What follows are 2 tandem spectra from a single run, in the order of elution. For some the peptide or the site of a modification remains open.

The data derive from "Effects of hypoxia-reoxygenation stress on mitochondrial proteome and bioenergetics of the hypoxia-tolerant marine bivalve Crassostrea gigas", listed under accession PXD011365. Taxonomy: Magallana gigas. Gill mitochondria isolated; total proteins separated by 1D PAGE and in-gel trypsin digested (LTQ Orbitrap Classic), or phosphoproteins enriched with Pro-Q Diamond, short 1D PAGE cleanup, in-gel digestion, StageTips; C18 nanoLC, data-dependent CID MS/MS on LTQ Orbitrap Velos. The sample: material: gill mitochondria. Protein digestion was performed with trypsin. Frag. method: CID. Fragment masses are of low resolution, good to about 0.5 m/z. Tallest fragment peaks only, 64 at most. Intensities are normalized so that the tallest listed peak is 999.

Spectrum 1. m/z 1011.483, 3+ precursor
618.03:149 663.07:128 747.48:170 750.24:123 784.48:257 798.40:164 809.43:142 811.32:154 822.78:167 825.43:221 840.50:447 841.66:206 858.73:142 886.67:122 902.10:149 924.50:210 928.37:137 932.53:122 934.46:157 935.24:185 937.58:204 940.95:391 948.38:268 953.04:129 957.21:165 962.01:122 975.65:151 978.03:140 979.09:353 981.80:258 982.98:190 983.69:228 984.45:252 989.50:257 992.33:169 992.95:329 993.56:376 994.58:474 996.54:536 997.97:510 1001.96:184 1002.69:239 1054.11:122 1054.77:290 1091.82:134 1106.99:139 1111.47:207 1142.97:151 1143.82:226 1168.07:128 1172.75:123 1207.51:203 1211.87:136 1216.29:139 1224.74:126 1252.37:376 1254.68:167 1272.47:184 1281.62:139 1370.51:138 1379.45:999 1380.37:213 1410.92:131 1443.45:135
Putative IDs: no confident match

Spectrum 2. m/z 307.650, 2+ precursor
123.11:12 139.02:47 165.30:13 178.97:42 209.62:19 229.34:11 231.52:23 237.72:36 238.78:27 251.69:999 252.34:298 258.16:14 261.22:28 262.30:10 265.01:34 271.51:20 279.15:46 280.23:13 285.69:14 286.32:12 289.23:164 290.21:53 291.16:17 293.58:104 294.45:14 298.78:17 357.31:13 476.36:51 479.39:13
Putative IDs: unidentified